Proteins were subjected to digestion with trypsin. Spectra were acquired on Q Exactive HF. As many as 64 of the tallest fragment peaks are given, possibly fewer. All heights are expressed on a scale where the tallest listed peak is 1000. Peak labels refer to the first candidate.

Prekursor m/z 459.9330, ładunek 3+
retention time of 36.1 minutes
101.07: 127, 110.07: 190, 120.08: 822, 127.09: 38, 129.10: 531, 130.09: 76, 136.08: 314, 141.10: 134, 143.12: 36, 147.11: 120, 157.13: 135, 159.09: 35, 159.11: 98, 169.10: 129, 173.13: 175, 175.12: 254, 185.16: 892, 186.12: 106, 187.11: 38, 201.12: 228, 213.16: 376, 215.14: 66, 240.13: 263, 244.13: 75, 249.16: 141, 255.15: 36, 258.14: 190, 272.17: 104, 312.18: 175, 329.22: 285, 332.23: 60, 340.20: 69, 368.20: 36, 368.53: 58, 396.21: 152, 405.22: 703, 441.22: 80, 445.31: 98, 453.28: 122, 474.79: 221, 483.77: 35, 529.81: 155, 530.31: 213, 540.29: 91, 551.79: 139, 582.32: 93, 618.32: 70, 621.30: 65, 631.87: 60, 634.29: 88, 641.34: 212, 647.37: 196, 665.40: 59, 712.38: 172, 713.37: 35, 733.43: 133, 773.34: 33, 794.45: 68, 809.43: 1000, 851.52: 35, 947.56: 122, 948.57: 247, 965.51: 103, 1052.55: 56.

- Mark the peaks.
  175.12 -> y(1) +R; 312.18 -> y(2) +H; 441.22 -> y(3) +E; 540.29 -> y(4) +V; 641.34 -> y(5) +T; 712.38 -> y(6) +A; 809.43 -> y(7) +P; 405.22 -> y(7)^2+; 965.51 -> y(9) +GV; 1052.55 -> y(10) +S; 213.16 -> b(2) +LV; 396.21 -> y(7)-H2O^2+; 185.16 -> a(2); 240.13 -> int(ISG-H2O); 244.13 -> int(SGV); 258.14 -> int(ISG); 110.07 -> H immonium

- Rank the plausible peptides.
  LVISGVPATVEHR
Estimated confidence: high

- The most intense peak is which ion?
  The peak at m/z 809.43 is the ion y(7), which here means the last 7 residues (PATVEHR), charge 1+.

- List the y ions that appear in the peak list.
  y1, y2, y3, y4, y5, y6, y7, y9 and y10.